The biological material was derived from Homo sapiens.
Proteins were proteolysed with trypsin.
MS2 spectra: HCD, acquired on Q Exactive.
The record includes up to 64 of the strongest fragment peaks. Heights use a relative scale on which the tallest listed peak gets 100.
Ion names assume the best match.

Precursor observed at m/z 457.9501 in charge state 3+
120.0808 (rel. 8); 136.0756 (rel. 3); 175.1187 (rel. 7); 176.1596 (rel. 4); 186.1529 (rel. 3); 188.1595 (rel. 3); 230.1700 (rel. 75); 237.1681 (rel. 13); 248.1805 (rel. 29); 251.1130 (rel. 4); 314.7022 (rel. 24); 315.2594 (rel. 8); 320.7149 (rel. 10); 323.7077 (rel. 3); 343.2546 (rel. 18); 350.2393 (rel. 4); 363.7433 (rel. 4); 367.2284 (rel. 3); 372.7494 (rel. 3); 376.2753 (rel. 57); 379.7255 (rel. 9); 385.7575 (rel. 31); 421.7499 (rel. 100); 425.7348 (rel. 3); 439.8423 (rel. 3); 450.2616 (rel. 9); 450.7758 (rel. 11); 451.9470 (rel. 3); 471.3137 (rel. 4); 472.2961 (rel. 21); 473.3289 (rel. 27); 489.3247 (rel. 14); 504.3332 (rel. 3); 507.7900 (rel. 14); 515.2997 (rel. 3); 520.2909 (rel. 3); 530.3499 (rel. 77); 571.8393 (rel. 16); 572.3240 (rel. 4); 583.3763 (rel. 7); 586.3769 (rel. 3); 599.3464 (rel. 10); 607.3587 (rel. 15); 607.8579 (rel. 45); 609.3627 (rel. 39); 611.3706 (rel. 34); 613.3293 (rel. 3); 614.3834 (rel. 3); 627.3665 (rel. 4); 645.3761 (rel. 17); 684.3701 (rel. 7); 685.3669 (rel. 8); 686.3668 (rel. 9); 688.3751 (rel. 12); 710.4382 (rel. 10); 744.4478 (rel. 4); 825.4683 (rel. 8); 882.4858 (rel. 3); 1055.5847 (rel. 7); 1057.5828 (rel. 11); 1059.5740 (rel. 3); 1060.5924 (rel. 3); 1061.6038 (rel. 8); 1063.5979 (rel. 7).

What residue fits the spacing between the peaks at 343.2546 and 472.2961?
The two peaks differ by 129.0415; this matches glutamate (E), residue mass 129.0426.

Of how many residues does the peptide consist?
8 residues in total.

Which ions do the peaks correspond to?
376.2753 (y(1)+ +K(tmt)) | 473.3289 (y(2)+ +P) | 237.1681 (y(2)++) | 530.3499 (y(3)+ +G) | 645.3761 (y(4)+ +D) | 744.4478 (y(5)+ +V) | 450.7758 (y(6)++ +R) | 515.2997 (y(7)++ +E) | 343.2546 (b(1)+ +(tmt)-L) | 472.2961 (b(2)+ +E) | 314.7022 (b(3)++ +R) | 421.7499 (b(5)++ +VD) | 450.2616 (b(6)++ +G) | 627.3665 (y(4)-H2O+) | 611.3706 (b(3)-NH3+) | 710.4382 (b(4)-NH3+) | 825.4683 (b(5)-NH3+) | 882.4858 (b(6)-NH3+) | 315.2594 (a(1)+) | 451.9470 (prec-H2O+++) | 230.1700 (cleaved tag)

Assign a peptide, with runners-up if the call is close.
(tmt)-LERVDGPK(tmt), 99%

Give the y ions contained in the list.
y1, y2, y3, y4, y5, y6 and y7.

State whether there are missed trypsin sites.
1 (after R3).